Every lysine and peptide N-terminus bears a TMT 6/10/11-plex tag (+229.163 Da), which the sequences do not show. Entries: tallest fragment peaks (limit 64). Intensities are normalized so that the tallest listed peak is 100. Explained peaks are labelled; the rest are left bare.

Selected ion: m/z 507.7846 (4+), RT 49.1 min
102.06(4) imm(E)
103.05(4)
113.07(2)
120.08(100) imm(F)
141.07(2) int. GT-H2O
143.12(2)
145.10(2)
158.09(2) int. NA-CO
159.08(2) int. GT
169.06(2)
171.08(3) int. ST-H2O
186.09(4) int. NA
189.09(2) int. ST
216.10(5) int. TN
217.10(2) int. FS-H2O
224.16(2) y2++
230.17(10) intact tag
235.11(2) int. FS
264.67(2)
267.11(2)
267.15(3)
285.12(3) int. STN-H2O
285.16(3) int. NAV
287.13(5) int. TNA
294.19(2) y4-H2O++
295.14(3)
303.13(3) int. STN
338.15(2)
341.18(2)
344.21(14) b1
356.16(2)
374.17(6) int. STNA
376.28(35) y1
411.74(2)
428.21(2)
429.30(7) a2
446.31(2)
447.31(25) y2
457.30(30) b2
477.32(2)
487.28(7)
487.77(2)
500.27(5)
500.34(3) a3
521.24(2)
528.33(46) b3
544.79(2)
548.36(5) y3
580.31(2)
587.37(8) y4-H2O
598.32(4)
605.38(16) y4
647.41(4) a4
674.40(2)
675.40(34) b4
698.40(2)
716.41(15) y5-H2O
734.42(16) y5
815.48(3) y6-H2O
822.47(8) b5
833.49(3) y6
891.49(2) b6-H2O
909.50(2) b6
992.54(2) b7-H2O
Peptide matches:
1) NLAFFSTNAVEGTAK, secure
Modifications: only the fixed ones
Calculated monoisotopic mass: 2027.1093 Da
Intensity explained: 88%
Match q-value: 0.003
Observed mass: 2027.109 Da

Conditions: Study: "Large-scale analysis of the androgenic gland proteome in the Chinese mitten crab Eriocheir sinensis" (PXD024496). organism=Eriocheir sinensis. Androgenic glands ground in liquid nitrogen, sonicated in lysis buffer, proteins digested; peptides likely fractionated and analysed by LC-MS/MS on a Q Exactive HF. Sample details: material: androgenic gland. The protein sample was treated with trypsin for digestion. The fragmentation method was HCD, and the measurements were made on Q Exactive HF.